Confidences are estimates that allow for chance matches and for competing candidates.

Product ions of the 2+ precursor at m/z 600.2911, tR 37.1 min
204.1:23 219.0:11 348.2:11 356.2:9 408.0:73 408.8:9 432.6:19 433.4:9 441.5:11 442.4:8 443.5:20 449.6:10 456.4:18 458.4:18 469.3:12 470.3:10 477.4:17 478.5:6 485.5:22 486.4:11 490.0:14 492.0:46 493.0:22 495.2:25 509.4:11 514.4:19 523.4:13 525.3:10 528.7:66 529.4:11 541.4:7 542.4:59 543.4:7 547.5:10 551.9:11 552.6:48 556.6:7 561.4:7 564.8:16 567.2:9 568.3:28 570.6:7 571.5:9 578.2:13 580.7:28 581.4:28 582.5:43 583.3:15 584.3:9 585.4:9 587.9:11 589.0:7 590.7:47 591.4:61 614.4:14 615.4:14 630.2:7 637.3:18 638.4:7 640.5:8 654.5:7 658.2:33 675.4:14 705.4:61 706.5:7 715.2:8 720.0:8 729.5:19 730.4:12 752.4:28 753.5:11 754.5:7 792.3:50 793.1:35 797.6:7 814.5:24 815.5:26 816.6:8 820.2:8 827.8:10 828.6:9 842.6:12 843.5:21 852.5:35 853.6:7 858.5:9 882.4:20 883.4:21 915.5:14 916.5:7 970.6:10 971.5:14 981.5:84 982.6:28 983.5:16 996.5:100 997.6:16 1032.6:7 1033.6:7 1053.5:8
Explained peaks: [(204.1, "y2"), (485.5, "y5"), (542.4, "y6"), (705.4, "y7"), (852.5, "y8"), (981.5, "y9"), (564.8, "y10²⁺"), (219.0, "b2"), (348.2, "b3"), (495.2, "b4"), (658.2, "b5"), (715.2, "b6"), (883.4, "b8"), (996.5, "b9"), (1053.5, "b10"), (525.3, "y6-NH3"), (630.2, "a5"), (591.4, "parent-H2O²⁺"), (543.4, "y6 isotope"), (706.5, "y7 isotope"), (853.6, "y8 isotope"), (982.6, "y9 isotope"), (997.6, "b9 isotope")]
Candidates, best first: {"AM[+15.9949]EFYGPAIGK": "very high"}
Modifications: oxidation on M2 | Theoretical neutral mass: 1198.5692 Da | Precursor mass error: -1.3 ppm | Bond coverage: 9 of 10 | Neutral mass: 1198.568 Da | Stretches of unproven order: P7-A8

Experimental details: The peptides come from proteins digested with trypsin. Measured on LTQ Orbitrap Velos (CID). Expect fragment mass errors of up to 0.5 m/z.